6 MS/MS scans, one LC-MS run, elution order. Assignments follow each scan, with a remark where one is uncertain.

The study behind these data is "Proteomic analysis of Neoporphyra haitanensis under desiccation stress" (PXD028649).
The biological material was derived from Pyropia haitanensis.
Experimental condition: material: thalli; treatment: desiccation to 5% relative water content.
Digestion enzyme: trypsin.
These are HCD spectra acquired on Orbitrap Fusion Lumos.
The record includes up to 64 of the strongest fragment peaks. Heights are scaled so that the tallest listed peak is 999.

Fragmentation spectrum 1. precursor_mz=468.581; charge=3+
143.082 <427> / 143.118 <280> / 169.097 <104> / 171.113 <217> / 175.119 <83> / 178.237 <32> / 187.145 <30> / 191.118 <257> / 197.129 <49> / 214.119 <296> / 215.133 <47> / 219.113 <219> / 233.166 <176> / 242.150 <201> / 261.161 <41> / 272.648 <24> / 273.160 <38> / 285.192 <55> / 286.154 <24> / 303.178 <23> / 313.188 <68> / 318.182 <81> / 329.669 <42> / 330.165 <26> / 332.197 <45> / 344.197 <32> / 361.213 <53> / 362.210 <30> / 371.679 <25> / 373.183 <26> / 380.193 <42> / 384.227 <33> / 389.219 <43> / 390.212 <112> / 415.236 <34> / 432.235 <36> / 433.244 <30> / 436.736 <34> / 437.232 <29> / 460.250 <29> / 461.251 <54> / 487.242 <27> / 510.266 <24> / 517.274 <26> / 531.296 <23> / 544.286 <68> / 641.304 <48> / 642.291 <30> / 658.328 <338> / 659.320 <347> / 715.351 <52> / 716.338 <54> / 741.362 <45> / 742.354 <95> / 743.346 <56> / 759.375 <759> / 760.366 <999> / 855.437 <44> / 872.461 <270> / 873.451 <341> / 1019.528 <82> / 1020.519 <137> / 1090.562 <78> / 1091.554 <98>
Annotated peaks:
y1: 175.119
y2: 303.178
y3: 390.212
y4: 461.251
y6: 659.320
y6^2: 330.165
y7: 760.366
y8: 873.451
y8^2: 437.232
y9: 1020.519
y10: 1091.554
b2: 143.082
b3: 214.119
b4: 313.188
b5: 384.227
b6: 531.296
y2-NH3: 286.154
y3-NH3: 373.183
y5-H2O: 544.286
y5-H2O^2: 272.648
y6-H2O: 641.304
y6-NH3: 642.291
y7-H2O: 742.354
y7-NH3: 743.346
y7-H2O^2: 371.679
y8-H2O: 855.437
y13-NH3^2: 658.328
a4: 285.192
int(AV-CO): 143.118
int(AV): 171.113
int(AF-CO): 191.118
int(AF): 219.113
int(FI-CO): 233.166
int(AAV): 242.150
int(FI): 261.161
int(VAF): 318.182
int(AFI): 332.197
int(FIT-H2O): 344.197
int(FIT): 362.210
int(AVAF): 389.219
Proposed sequence: AAAVAFITN[-17.0265]TASQR, 75%

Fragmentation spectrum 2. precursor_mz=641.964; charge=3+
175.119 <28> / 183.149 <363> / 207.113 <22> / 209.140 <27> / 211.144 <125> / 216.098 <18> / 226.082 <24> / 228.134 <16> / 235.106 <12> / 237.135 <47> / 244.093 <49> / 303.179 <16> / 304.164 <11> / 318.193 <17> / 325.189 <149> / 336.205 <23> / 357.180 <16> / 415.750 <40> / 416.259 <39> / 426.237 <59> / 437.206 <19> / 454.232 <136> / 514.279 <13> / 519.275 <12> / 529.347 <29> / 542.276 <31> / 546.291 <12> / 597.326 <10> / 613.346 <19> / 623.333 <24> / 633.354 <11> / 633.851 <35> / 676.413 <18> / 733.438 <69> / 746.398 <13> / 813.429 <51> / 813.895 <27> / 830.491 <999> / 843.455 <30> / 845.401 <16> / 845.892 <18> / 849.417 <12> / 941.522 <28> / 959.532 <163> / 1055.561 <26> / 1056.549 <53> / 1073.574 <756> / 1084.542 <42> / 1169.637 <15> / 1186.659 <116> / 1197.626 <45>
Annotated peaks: none
Proposed sequence: unassigned

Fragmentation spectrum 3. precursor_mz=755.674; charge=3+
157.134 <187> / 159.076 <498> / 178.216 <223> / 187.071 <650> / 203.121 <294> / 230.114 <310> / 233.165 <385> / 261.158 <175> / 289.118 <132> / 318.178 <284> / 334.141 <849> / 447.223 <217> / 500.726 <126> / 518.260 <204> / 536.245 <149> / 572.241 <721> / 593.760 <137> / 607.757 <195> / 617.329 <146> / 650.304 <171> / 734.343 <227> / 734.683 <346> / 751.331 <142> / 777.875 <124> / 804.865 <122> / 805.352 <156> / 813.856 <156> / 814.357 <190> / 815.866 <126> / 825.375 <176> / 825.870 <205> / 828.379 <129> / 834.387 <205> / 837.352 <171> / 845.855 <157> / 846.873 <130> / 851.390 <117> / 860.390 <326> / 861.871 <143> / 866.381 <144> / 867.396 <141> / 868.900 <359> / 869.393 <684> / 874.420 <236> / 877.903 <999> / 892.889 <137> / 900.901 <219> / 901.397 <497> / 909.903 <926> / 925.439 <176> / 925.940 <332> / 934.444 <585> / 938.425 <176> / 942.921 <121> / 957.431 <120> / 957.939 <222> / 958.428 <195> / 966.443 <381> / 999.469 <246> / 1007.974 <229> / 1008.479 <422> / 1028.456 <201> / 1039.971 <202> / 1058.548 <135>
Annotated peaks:
y2: 261.158
y3: 318.178
y5: 518.260
y6: 617.329
y8: 851.390
y9: 938.425
y16^2: 866.381
y17^2: 909.903
y18^2: 966.443
y19^2: 1039.971
b2: 187.071
b3: 334.141
b4: 447.223
y11-CH4SO: 1058.548
y16-CH4SO^2: 834.387
y17-CH4SO^2: 877.903
y17-H2O^2: 900.901
y17-NH3^2: 901.397
y18-CH4SO^2: 934.444
y18-H2O^2: 957.431
y18-NH3^2: 957.939
y19-CH4SO^2: 1007.974
b8-NH3: 860.390
a2: 159.076
prec-CH4SO^3: 734.343
prec-CH4SO^3 isotope: 734.683
y19-CH4SO^2 isotope: 1008.479
Proposed sequence: GEFLSNTQLDALSSM[+15.9949]VAEGNK + a calcium ion in place of two protons (+37.947 Da) (site open), 90%

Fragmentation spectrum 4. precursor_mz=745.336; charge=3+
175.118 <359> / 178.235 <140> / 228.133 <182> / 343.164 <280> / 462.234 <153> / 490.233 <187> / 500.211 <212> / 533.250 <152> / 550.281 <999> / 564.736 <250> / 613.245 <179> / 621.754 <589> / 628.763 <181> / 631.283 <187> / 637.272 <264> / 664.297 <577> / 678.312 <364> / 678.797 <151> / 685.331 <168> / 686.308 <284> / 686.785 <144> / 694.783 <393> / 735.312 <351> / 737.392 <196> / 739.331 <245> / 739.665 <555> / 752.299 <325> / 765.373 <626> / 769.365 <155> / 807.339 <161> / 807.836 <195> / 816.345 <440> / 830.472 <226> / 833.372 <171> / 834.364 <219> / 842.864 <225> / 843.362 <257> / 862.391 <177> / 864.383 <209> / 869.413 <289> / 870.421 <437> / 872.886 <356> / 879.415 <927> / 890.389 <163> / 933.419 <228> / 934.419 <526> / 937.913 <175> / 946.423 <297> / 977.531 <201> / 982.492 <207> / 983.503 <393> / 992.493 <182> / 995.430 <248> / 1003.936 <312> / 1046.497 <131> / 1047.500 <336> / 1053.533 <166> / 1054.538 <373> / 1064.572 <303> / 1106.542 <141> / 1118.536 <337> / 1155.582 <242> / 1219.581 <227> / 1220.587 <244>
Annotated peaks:
y1: 175.118
y4: 550.281
y6: 765.373
y7: 879.415
y8: 992.493
y9: 1106.542
y11^2: 694.783
y12^2: 752.299
y13^2: 816.345
y14^2: 872.886
y15^2: 946.423
y16^2: 1003.936
b3: 228.133
b4: 343.164
b5: 490.233
b9^2: 500.211
b10^2: 564.736
b11^2: 621.754
b13^2: 735.312
b15^2: 842.864
y4-NH3: 533.250
y7-NH3: 862.391
y13-H2O^2: 807.339
y13-NH3^2: 807.836
y14-NH3^2: 864.383
y15-NH3^2: 937.913
y16-NH3^2: 995.430
b11-NH3^2: 613.245
a5: 462.234
prec-H2O^3: 739.331
prec-NH3^3: 739.665
b15^2 isotope: 843.362
Proposed sequence: GGLDFLKDDENINSQPFMR with a calcium ion in place of two protons (+37.947 Da) (unlocalised), 90%

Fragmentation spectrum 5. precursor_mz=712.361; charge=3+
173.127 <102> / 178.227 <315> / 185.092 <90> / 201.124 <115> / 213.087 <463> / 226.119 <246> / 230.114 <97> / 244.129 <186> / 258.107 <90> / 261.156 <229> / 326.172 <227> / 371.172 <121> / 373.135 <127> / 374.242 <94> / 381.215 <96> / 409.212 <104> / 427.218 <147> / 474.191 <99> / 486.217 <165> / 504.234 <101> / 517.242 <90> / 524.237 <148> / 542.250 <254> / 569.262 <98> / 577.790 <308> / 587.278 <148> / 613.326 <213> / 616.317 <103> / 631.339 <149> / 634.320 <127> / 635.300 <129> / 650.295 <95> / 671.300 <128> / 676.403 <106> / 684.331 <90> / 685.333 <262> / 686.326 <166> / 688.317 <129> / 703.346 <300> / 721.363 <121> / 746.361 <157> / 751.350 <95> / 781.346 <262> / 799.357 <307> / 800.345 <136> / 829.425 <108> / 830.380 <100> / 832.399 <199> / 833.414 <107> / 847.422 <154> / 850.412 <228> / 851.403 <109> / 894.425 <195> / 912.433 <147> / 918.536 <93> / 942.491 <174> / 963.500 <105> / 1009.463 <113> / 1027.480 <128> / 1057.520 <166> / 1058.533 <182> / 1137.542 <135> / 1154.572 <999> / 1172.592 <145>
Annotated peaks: none
Proposed sequence: not identified

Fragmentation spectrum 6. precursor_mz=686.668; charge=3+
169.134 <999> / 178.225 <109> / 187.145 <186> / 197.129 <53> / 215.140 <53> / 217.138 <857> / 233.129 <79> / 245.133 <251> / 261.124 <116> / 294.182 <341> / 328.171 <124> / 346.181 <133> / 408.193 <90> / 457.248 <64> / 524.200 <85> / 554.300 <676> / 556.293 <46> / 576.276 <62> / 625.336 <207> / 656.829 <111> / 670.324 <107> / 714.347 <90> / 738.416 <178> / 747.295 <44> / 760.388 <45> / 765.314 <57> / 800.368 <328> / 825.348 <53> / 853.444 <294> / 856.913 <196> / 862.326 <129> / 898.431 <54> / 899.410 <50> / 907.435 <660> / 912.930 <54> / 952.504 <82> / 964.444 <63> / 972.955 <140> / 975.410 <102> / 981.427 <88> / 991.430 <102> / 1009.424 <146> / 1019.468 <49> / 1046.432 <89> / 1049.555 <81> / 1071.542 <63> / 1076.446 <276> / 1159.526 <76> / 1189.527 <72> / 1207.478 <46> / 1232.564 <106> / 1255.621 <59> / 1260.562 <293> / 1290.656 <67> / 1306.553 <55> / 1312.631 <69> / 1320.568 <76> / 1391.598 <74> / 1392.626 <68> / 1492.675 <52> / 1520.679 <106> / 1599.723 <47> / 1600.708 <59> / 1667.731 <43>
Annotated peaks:
y2: 294.182
y3: 457.248
y4: 554.300
y5: 625.336
y6: 738.416
y7: 853.444
y8: 952.504
y9: 1049.555
y12: 1290.656
y13^2: 714.347
y15: 1599.723
y15^2: 800.368
y16^2: 856.913
y17^2: 907.435
y18^2: 972.955
b2: 245.133
b3: 346.181
b8: 825.348
b10: 1009.424
b13: 1320.568
y17-H2O^2: 898.431
y18-NH3^2: 964.444
b3-H2O: 328.171
b10-H2O: 991.430
a2: 217.138
a10: 981.427
int(PV-CO): 169.134
int(TL-CO): 187.145
int(PV): 197.129
int(TL): 215.140
int(PY-CO): 233.129
int(PY): 261.124
int(PYF): 408.193
Proposed sequence: LMTLGDDGPSPVDIAPYFK with a sodium ion in place of a proton (+21.982 Da); the site is not settled, 90%